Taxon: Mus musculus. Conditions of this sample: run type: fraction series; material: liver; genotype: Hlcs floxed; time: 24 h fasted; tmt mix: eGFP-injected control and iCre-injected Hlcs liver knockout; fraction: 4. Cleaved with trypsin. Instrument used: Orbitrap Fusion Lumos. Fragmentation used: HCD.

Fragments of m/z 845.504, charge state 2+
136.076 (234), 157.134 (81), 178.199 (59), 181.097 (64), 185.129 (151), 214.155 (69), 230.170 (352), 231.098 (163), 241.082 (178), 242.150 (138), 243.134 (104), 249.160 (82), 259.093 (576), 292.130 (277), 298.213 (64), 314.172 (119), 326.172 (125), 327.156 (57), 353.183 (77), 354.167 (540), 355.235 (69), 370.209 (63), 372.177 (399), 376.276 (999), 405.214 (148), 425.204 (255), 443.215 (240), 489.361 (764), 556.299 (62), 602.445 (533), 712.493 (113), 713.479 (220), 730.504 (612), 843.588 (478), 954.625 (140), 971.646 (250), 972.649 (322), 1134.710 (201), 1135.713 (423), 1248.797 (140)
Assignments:
376.276 y1+
489.361 y2+
602.445 y3+
730.504 y4+
843.588 y5+
971.646 y6+
1134.710 y7+
259.093 b2+
372.177 b3+
443.215 b4+
556.299 b5+
712.493 y4-H2O+
713.479 y4-NH3+
954.625 y6-NH3+
241.082 b2-H2O+
354.167 b3-H2O+
425.204 b4-H2O+
231.098 a2+
157.134 internal-LA-CO
185.129 internal-LA
214.155 internal-QI-CO
242.150 internal-QI
243.134 internal-EL
292.130 internal-YQ
298.213 internal-LAL
314.172 internal-ELA
355.235 internal-IQL
370.209 internal-QIQ
405.214 internal-LYQ
136.076 imm(Y)
230.170 tag ion
Matches:
- EELALYQIQLLK[TMT6plex] (prob. 99%)
Modifications: a TMT 6/10/11-plex tag on K12 | Chemical formula: C76[13C]4H133N16[15N]O22 | Calculated monoisotopic mass: 1688.9916 Da | Share of listed intensity explained: 86% | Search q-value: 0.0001 | Species: Mus musculus | Measured neutral mass: 1688.993 Da | Residues the ladder does not order: none